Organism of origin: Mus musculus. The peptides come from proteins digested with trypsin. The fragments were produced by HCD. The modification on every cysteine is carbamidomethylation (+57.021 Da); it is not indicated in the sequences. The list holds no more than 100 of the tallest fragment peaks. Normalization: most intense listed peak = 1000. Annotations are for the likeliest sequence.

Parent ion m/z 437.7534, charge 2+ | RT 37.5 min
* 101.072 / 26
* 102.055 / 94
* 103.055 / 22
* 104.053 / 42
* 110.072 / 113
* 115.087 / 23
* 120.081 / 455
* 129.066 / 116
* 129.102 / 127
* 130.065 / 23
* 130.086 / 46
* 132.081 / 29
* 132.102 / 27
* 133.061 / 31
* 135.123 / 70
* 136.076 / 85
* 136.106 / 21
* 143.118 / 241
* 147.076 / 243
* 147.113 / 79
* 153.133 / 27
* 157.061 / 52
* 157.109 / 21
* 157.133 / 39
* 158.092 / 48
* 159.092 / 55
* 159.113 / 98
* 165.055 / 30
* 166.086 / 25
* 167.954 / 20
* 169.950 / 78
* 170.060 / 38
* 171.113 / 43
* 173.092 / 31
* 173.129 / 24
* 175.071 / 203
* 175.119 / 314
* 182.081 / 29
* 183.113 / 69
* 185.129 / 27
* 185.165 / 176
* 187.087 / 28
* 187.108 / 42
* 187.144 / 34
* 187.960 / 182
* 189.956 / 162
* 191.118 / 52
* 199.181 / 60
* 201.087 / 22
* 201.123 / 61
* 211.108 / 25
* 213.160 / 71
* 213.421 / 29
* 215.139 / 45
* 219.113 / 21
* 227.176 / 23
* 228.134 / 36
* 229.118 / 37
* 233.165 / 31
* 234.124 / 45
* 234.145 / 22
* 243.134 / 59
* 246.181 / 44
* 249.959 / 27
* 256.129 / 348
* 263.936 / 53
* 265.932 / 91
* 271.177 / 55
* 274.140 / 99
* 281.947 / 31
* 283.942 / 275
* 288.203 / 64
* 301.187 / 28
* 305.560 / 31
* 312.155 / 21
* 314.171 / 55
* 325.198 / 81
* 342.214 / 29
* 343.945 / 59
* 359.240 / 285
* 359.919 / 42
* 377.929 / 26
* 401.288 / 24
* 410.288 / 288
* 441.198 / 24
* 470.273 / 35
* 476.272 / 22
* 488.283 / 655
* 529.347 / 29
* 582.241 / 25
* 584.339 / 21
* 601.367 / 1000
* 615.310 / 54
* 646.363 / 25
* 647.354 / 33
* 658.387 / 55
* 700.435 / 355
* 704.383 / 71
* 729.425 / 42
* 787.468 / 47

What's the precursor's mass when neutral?
873.492 Da, calculated as (m/z − 1.00728) × 2.

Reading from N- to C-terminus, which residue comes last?
Arginine (R).

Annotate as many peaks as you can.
{"102.055": "immonium E", "147.076": "a2+", "157.061": "b2-H2O+", "157.109": "y1-H2O+", "157.133": "int AI-CO", "158.092": "y1-NH3+", "159.113": "int SV-CO", "173.092": "int EA-CO", "175.071": "b2+", "175.119": "y1+", "185.129": "int AI", "185.165": "int VL-CO", "187.108": "int SV", "201.087": "int EA", "213.160": "int VL", "215.139": "int LE-CO", "243.134": "int LE", "256.129": "b3-H2O+", "271.177": "y2-NH3+", "274.140": "b3+", "288.203": "y2+", "301.187": "y5++", "314.171": "int LEA", "342.214": "y3-NH3+", "359.240": "y3+", "470.273": "y4-H2O+", "488.283": "y4+", "584.339": "y5-NH3+", "601.367": "y5+", "700.435": "y6+", "787.468": "y7+"}

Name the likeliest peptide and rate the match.
SSVLEAIR
Posterior probability: 0.99
Lower-ranked matches: none in contention

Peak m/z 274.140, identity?
What appears at m/z 274.140 is b3+, namely the first 3 residues (SSV), charge 1+.

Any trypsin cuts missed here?
It has none.

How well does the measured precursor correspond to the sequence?
+0.3 ppm, based on a calculated m/z of 437.7533.

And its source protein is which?
Collagen alpha-3(VI) chain (Col6a3, E9PWQ3), residues 1494 to 1501.